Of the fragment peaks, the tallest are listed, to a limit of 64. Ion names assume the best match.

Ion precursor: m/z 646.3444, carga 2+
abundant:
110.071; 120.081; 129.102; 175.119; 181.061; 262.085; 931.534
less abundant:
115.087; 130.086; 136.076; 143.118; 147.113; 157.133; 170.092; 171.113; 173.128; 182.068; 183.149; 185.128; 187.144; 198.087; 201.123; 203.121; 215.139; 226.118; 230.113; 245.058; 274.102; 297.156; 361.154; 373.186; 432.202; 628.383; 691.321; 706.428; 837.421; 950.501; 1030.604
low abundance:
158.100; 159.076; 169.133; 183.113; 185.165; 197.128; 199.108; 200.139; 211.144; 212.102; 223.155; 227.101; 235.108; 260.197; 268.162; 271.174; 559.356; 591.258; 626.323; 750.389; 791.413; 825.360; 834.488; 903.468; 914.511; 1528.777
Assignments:
| m/z | ion |
|---|---|
| 175.119 | y1 +R |
| 559.356 | y5 |
| 706.428 | y6 +F |
| 834.488 | y7 +Q |
| 931.534 | y8 +P |
| 1030.604 | y9 +V |
| 262.085 | b2 +NM[Oxidation] |
| 361.154 | b3 +V |
| 271.174 | y2-NH3 |
| 914.511 | y8-NH3 |
| 198.087 | b2-CH4SO |
| 245.058 | b2-NH3 |
| 297.156 | b3-CH4SO |
| 169.133 | internal VP-CO |
| 173.128 | internal TV-CO |
| 183.113 | internal TV-H2O |
| 197.128 | internal VP |
| 201.123 | internal TV |
| 226.118 | internal PQ |
| 373.186 | internal PQF |
| 120.081 | imm F |
Top candidate: NM[Oxidation]VPQFATVIR (very high)
Mass error: -0.9 ppm
Measured neutral mass: 1290.674 Da
Residues whose order the peaks leave open: N1-M2, A7-I10

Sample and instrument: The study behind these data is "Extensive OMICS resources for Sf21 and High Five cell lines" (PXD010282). Species listed for the study: Spodoptera frugiperda and Trichoplusia ni. Sample details: strain: Sf21; material: cells; extract: tryptic peptides, high pH reversed-phase prefractionated; method: MaxQuant Andromeda peak list, HCD FTMS. Proteins were subjected to digestion with trypsin. Peaks come from MaxQuant's processed lists, in which most multiply charged fragments are given as 1+.